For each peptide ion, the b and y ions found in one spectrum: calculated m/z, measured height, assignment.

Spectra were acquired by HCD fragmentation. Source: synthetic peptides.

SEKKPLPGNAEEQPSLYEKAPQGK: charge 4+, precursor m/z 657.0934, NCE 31
  m/z:147.113; i:95; label:y1
  m/z:173.092; i:48; label:b3++
  m/z:204.134; i:224; label:y2
  m/z:217.082; i:315; label:b2
  m/z:314.692; i:48; label:y6++
  m/z:332.193; i:30; label:y3
  m/z:342.208; i:69; label:b6++
  m/z:345.177; i:57; label:b3
  m/z:379.214; i:30; label:y7++
  m/z:390.734; i:58; label:b7++
  m/z:406.556; i:30; label:y11+++
  m/z:419.245; i:122; label:b8++
  m/z:429.246; i:594; label:y4
  m/z:460.745; i:224; label:y8++
  m/z:470.240; i:30; label:b13+++
  m/z:473.272; i:102; label:b4
  m/z:476.267; i:162; label:b9++
  m/z:500.283; i:370; label:y5
  m/z:511.785; i:228; label:b10++
  m/z:517.287; i:87; label:y9++
  m/z:531.602; i:57; label:b15+++
  m/z:560.803; i:43; label:y10++
  m/z:570.325; i:33; label:b5
  m/z:576.306; i:390; label:b11++
  m/z:609.330; i:999; label:y11++
  m/z:628.378; i:312; label:y6
  m/z:640.828; i:345; label:b12++
  m/z:648.322; i:830; label:y18+++
  m/z:673.359; i:122; label:y12++
  m/z:683.409; i:426; label:b6
  m/z:704.857; i:764; label:b13++
  m/z:718.367; i:48; label:y20+++
  m/z:737.880; i:304; label:y13++
  m/z:757.420; i:327; label:y7
  m/z:761.066; i:74; label:y21+++
  m/z:796.899; i:152; label:b15++
  m/z:802.402; i:362; label:y14++
  m/z:803.764; i:96; label:y22+++
  m/z:837.483; i:82; label:b8
  m/z:837.920; i:274; label:y15++
  m/z:853.441; i:109; label:b16++
  m/z:894.942; i:87; label:y16++
  m/z:920.484; i:480; label:y8
  m/z:923.453; i:115; label:y17++
  m/z:951.526; i:59; label:b9
  m/z:971.979; i:149; label:y18++
  m/z:999.494; i:49; label:b18++
  m/z:1033.568; i:111; label:y9
  m/z:1077.047; i:49; label:y20++
  m/z:1120.600; i:82; label:y10
  m/z:1217.652; i:320; label:y11
  m/z:1280.648; i:41; label:b12

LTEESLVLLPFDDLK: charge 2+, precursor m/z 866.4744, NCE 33
  m/z:147.113; i:50; label:y1
  m/z:215.139; i:90; label:b2
  m/z:260.197; i:78; label:y2
  m/z:344.182; i:32; label:b3
  m/z:375.224; i:81; label:y3
  m/z:473.224; i:74; label:b4
  m/z:490.251; i:81; label:y4
  m/z:560.256; i:133; label:b5
  m/z:637.319; i:90; label:y5
  m/z:673.340; i:72; label:b6
  m/z:734.372; i:999; label:y6
  m/z:772.409; i:55; label:b7
  m/z:847.456; i:371; label:y7
  m/z:885.493; i:26; label:b8
  m/z:960.540; i:383; label:y8
  m/z:1059.609; i:265; label:y9
  m/z:1172.693; i:83; label:y10
  m/z:1259.725; i:82; label:y11
  m/z:1388.767; i:35; label:y12
  m/z:1517.810; i:31; label:y13

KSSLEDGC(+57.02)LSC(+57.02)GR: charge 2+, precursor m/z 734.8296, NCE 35
  m/z:175.119; i:715; label:y1
  m/z:216.134; i:182; label:b2
  m/z:232.140; i:69; label:y2
  m/z:303.166; i:73; label:b3
  m/z:392.171; i:65; label:y3
  m/z:416.250; i:62; label:b4
  m/z:479.203; i:222; label:y4
  m/z:545.293; i:74; label:b5
  m/z:592.287; i:215; label:y5
  m/z:660.320; i:139; label:b6
  m/z:752.318; i:145; label:y6
  m/z:809.339; i:999; label:y7
  m/z:924.366; i:670; label:y8
  m/z:1053.409; i:591; label:y9
  m/z:1166.493; i:248; label:y10
  m/z:1253.525; i:418; label:y11

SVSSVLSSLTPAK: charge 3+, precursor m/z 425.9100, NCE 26
  m/z:147.113; i:70; label:y1
  m/z:187.108; i:999; label:b2
  m/z:274.140; i:635; label:b3
  m/z:315.203; i:151; label:y3
  m/z:361.172; i:97; label:b4
  m/z:416.250; i:73; label:y4
  m/z:616.366; i:96; label:y6
  m/z:703.398; i:236; label:y7
  m/z:816.483; i:81; label:y8

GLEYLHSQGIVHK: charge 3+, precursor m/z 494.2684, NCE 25
  m/z:147.113; i:47; label:y1
  m/z:171.113; i:214; label:b2
  m/z:284.172; i:26; label:y2
  m/z:300.155; i:51; label:b3
  m/z:383.240; i:24; label:y3
  m/z:384.722; i:8; label:y7++
  m/z:453.251; i:95; label:y8++
  m/z:493.241; i:12; label:b9++
  m/z:509.793; i:104; label:y9++
  m/z:553.346; i:20; label:y5
  m/z:591.325; i:298; label:y10++
  m/z:655.846; i:999; label:y11++
  m/z:768.436; i:36; label:y7
  m/z:905.495; i:13; label:y8

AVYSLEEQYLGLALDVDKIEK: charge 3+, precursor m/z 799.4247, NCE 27
  m/z:147.113; i:159; label:y1
  m/z:171.113; i:395; label:b2
  m/z:334.176; i:193; label:b3
  m/z:421.208; i:103; label:b4
  m/z:515.793; i:78; label:y9++
  m/z:632.361; i:82; label:y5
  m/z:731.430; i:79; label:y6
  m/z:738.919; i:121; label:y13++
  m/z:802.948; i:162; label:y14++
  m/z:846.457; i:138; label:y7
  m/z:867.470; i:330; label:y15++
  m/z:931.991; i:999; label:y16++
  m/z:959.541; i:104; label:y8
  m/z:988.533; i:606; label:y17++
  m/z:1030.578; i:167; label:y9
  m/z:1032.049; i:823; label:y18++
  m/z:1113.581; i:839; label:y19++
  m/z:1200.683; i:175; label:y11
  m/z:1313.767; i:100; label:y12

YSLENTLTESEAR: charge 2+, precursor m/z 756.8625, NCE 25
  m/z:175.119; i:66; label:y1
  m/z:246.156; i:163; label:y2
  m/z:251.103; i:310; label:b2
  m/z:364.187; i:105; label:b3
  m/z:375.199; i:69; label:y3
  m/z:462.231; i:290; label:y4
  m/z:493.229; i:248; label:b4
  m/z:510.751; i:20; label:y9++
  m/z:575.273; i:31; label:y10++
  m/z:591.273; i:307; label:y5
  m/z:607.272; i:94; label:b5
  m/z:631.815; i:220; label:y11++
  m/z:675.331; i:61; label:y12++
  m/z:692.321; i:999; label:y6
  m/z:708.320; i:83; label:b6
  m/z:805.405; i:725; label:y7
  m/z:821.404; i:57; label:b7
  m/z:906.453; i:475; label:y8
  m/z:922.452; i:17; label:b8
  m/z:1020.496; i:817; label:y9
  m/z:1051.494; i:16; label:b9
  m/z:1138.526; i:6; label:b10
  m/z:1149.538; i:519; label:y10
  m/z:1262.622; i:175; label:y11
  m/z:1267.569; i:8; label:b11
  m/z:1338.606; i:4; label:b12
  m/z:1349.654; i:83; label:y12

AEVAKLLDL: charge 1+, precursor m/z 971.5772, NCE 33
  m/z:201.087; i:450; label:b2
  m/z:300.155; i:859; label:b3
  m/z:371.193; i:286; label:b4
  m/z:499.287; i:241; label:b5
  m/z:601.392; i:198; label:y5
  m/z:612.372; i:999; label:b6
  m/z:725.456; i:208; label:b7
  m/z:840.483; i:184; label:b8

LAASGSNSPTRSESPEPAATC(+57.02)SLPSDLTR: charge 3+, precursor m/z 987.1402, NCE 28
  m/z:175.119; i:38; label:y1
  m/z:185.128; i:245; label:b2
  m/z:256.166; i:88; label:b3
  m/z:276.167; i:28; label:y2
  m/z:343.198; i:35; label:b4
  m/z:344.685; i:24; label:y6++
  m/z:389.251; i:117; label:y3
  m/z:487.251; i:25; label:b6
  m/z:504.278; i:15; label:y4
  m/z:524.758; i:34; label:y9++
  m/z:565.283; i:13; label:b12++
  m/z:575.282; i:17; label:y10++
  m/z:591.310; i:34; label:y5
  m/z:601.294; i:27; label:b7
  m/z:629.805; i:26; label:b13++
  m/z:673.321; i:98; label:b14++
  m/z:688.362; i:999; label:y6
  m/z:694.846; i:855; label:y13++
  m/z:721.847; i:19; label:b15++
  m/z:786.368; i:172; label:b16++
  m/z:801.446; i:159; label:y7
  m/z:807.893; i:184; label:y15++
  m/z:834.895; i:61; label:b17++
  m/z:851.409; i:70; label:y16++
  m/z:870.413; i:134; label:b18++
  m/z:888.479; i:283; label:y8
  m/z:905.932; i:106; label:b19++
  m/z:956.456; i:80; label:b20++
  m/z:1036.471; i:19; label:b21++
  m/z:1037.497; i:25; label:y19++
  m/z:1042.528; i:27; label:b11
  m/z:1048.509; i:288; label:y9
  m/z:1079.987; i:20; label:b22++
  m/z:1129.560; i:34; label:b12
  m/z:1136.547; i:172; label:y21++
  m/z:1149.557; i:380; label:y10
  m/z:1180.063; i:86; label:y22++
  m/z:1220.594; i:228; label:y11
  m/z:1237.085; i:83; label:y23++
  m/z:1258.602; i:140; label:b13
  m/z:1280.601; i:60; label:y24++
  m/z:1291.631; i:76; label:y12
  m/z:1309.112; i:138; label:y25++
  m/z:1345.634; i:266; label:b14
  m/z:1352.628; i:135; label:y26++
  m/z:1388.146; i:62; label:y27++
  m/z:1388.684; i:419; label:y13
  m/z:1423.665; i:23; label:y28++
  m/z:1517.726; i:20; label:y14
  m/z:1571.730; i:323; label:b16
  m/z:1614.779; i:45; label:y15
  m/z:1739.819; i:20; label:b18
  m/z:1810.857; i:28; label:b19

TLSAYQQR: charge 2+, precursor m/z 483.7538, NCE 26
  m/z:175.119; i:15; label:y1
  m/z:215.139; i:219; label:b2
  m/z:297.653; i:18; label:y4++
  m/z:302.171; i:29; label:b3
  m/z:303.178; i:22; label:y2
  m/z:333.172; i:4; label:y5++
  m/z:373.208; i:5; label:b4
  m/z:376.688; i:20; label:y6++
  m/z:431.236; i:58; label:y3
  m/z:433.230; i:13; label:y7++
  m/z:536.271; i:1; label:b5
  m/z:594.299; i:147; label:y4
  m/z:665.337; i:126; label:y5
  m/z:752.369; i:999; label:y6
  m/z:865.453; i:10; label:y7